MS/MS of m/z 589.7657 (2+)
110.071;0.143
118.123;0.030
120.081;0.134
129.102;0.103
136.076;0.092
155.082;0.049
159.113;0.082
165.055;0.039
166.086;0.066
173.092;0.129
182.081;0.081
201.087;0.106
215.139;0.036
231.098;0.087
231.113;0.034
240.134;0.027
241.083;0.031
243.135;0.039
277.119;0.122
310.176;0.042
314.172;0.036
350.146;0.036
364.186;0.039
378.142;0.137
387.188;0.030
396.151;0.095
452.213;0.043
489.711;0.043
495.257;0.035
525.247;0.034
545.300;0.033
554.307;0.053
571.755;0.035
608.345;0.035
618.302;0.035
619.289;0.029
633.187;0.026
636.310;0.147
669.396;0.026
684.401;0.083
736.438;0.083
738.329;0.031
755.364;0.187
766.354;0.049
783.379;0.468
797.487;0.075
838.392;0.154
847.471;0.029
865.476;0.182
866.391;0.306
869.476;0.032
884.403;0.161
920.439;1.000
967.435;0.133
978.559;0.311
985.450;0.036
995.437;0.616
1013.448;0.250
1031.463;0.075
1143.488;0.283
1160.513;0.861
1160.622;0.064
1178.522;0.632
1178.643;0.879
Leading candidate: EEHFRGQEF, near certain, 99%
Mods: none
Molecular formula: C52H71N15O17
Calculated mass: 1177.5152 Da
Explained intensity: 50%
Bonds covered: 6 of 8
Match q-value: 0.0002
From protein: Methionine synthase (MTR, Q99707)
Location: 48-56
Neutral mass: 1177.517 Da
Residues whose order the peaks leave open: R5-Q7
Peak annotations: y(7) at 920.439, precursor at 1178.522, b(8)-H2O at 995.437, y(6) at 783.379, b(7)-H2O at 866.391, b(8) at 1013.448, b(7) at 884.403, y(5) at 636.310, immonium H at 110.071, b(3)-H2O at 378.142, immonium F at 120.081, y(2)-H2O at 277.119, b(3) at 396.151, a(2) at 231.098, y(8)-H2O at 1031.463, y(1) at 166.086, y(6)-NH3 at 766.354, y(7)-NH3++ at 452.213, a(8) at 985.450, y(5)-H2O at 618.302, y(8)++ at 525.247, b(2)-H2O at 241.083, b(6)-H2O at 738.329, y(5)-NH3 at 619.289
Apparently also in the isolation window: AEIEKLGQKY/2 at m/z 589.82, with y(1) at 182.081, b(2) at 201.087, y(2) at 310.176, b(3) at 314.172, y(4) at 495.257, y(5) at 608.345, y(6) at 736.438, y(7) at 865.476, b(8) at 869.476, y(8) at 978.559

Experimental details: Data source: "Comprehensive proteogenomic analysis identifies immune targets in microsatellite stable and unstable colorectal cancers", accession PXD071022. Taxon: Homo sapiens. The sample: material: primary tumor tissue (rectum); clinical group: rectum adenocarcinoma; extract: HLA class I peptides (W6/32 immunoprecipitation). Protease: none. Analysis was carried out on Orbitrap Ascend.